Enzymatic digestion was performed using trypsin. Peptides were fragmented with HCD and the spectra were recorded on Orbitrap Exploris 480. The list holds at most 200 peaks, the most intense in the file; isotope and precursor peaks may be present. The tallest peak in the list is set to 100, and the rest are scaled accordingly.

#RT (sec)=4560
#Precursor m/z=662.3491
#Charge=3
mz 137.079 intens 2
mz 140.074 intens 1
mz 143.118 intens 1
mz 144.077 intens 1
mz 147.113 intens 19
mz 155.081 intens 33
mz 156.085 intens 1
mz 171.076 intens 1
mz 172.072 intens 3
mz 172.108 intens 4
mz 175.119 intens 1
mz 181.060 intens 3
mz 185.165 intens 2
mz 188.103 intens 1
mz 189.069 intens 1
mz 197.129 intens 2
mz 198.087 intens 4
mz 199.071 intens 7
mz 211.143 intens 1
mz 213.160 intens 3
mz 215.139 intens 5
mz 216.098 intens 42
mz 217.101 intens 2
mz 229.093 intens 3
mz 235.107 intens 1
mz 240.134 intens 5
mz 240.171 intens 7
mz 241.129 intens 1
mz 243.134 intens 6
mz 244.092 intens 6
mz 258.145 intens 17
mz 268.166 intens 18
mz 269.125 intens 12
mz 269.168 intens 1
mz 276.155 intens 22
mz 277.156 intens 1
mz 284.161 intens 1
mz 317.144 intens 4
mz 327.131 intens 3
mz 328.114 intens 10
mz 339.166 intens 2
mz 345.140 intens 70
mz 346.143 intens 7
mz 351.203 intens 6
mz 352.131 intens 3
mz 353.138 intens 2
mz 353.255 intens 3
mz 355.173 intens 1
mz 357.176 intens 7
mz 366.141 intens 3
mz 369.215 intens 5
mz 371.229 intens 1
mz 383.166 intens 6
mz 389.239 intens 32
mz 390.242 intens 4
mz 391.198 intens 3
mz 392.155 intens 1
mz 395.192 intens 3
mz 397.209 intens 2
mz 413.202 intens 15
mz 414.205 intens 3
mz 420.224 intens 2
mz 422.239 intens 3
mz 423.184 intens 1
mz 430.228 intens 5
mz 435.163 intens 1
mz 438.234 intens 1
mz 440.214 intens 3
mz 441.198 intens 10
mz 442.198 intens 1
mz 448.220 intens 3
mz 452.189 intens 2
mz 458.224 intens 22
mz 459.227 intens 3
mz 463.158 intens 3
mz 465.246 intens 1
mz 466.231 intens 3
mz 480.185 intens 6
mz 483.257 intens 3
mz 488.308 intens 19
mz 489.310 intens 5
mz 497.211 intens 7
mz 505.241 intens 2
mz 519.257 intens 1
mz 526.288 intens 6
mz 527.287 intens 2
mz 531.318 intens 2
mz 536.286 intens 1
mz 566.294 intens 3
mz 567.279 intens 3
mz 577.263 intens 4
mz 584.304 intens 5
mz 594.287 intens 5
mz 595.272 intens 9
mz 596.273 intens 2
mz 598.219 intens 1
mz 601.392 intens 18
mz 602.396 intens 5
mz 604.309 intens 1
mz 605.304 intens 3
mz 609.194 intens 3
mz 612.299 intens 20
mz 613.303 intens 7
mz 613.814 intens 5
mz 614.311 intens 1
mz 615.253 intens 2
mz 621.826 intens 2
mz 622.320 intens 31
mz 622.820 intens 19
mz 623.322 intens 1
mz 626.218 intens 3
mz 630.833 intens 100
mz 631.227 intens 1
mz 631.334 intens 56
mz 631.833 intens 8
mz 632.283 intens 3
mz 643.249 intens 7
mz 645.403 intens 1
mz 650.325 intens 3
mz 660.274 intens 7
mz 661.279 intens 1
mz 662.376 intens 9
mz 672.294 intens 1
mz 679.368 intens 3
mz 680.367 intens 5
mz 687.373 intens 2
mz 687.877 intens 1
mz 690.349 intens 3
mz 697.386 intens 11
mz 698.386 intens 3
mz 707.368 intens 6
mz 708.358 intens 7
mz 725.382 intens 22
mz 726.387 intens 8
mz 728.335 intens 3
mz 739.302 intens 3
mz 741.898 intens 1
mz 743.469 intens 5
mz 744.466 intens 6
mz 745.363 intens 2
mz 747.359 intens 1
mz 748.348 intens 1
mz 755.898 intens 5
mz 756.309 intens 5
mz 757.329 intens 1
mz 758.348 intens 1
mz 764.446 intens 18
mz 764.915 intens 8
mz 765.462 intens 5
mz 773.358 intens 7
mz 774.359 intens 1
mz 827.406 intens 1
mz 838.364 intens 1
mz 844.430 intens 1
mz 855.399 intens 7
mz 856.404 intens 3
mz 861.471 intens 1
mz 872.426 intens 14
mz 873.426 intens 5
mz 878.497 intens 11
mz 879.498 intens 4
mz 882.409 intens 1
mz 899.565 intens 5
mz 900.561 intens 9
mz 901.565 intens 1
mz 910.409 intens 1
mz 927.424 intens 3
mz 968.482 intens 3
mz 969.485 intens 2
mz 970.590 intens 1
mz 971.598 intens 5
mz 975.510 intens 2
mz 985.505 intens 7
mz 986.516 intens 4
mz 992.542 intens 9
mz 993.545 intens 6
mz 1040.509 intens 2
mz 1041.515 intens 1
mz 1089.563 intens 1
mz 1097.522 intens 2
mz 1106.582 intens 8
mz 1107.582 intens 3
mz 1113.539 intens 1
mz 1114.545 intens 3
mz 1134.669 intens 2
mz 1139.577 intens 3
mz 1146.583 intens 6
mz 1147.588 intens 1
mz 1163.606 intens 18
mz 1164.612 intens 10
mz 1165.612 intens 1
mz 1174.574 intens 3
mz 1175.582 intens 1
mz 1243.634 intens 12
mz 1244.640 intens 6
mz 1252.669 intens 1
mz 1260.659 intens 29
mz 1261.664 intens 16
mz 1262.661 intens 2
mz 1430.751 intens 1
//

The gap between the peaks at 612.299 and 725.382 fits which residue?
Gap of 113.083 observed, consistent with residue mass 113.084 for leucine or isoleucine (L/I).

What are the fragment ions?
int GN-CO 144.077, y_1 147.113, int PG 155.081, int PG iso1 156.085, int GN 172.072, int LV-CO 185.165, a_2 188.103, b_2-H2O 198.087, b_2-NH3 199.071, int LP 211.143, int LV 213.160, int EL-CO 215.139, b_2 216.098, b_2 iso1 217.101, int NN 229.093, int EL 243.134, int NE 244.092, y_2-H2O 258.145, int LPG 268.166, int PGN 269.125, int LPG iso1 269.168, y_2 276.155, int YL 277.156, a_3 317.144, b_3-H2O 327.131, b_3-NH3 328.114, int NEL-H2O 339.166, b_3 345.140, b_3 iso1 346.143, int NEL 357.176, y_3-H2O 371.229, int PGNN 383.166, y_3 389.239, y_3 iso1 390.242, int NYL 391.198, int NNY 392.155, int ELPG 397.209, int PGLPG 422.239, a_4 430.228, b_4-H2O 440.214, b_4-NH3 441.198, b_4-NH3 iso1 442.198, b_4 458.224, b_4 iso1 459.227, y_4 488.308, int YLVL 489.310, int PGNNN 497.211, int NNYL 505.241, int PGLPGN 536.286, a_6 584.304, b_6-H2O 594.287, b_6-NH3 595.272, b_6-NH3 iso1 596.273, y_5 601.392, y_5 iso1 602.396, b_6 612.299, b_6 iso1 613.303, b_6 iso2 614.311, y_11-H2O^2+ 621.826, y_11-NH3^2+ 622.320, y_11-NH3^2+ iso1 622.820, y_11-NH3^2+ iso2 623.322, y_11^2+ 630.833, y_11^2+ iso1 631.334, y_11^2+ iso2 631.833, int PGNNNY 660.274, int PGNNNY iso1 661.279, y_12^2+ 687.373, y_12^2+ iso1 687.877, a_7 697.386, a_7 iso1 698.386, b_7-H2O 707.368, b_7-NH3 708.358, b_7 725.382, b_7 iso1 726.387, y_14-NH3^2+ 755.898, y_7-NH3 861.471, y_7 878.497, y_7 iso1 879.498, y_8-NH3 975.510, y_8 992.542, y_8 iso1 993.545, y_9-NH3 1089.563, y_9 1106.582, y_9 iso1 1107.582, y_10-NH3 1146.583, y_10-NH3 iso1 1147.588, y_10 1163.606, y_10 iso1 1164.612, y_10 iso2 1165.612, y_11-NH3 1243.634, y_11-NH3 iso1 1244.640, y_11 1260.659, y_11 iso1 1261.664, y_11 iso2 1262.661, y_13 1430.751

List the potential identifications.
TNELPGLPGNNNYLVLEK
How sure: high
Close rivals: nothing close

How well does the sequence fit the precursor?
Calculation gives m/z 662.3495, hence an error of -0.5 ppm.

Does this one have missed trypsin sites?
Zero.

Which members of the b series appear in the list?
b2, b3, b4, b6 and b7.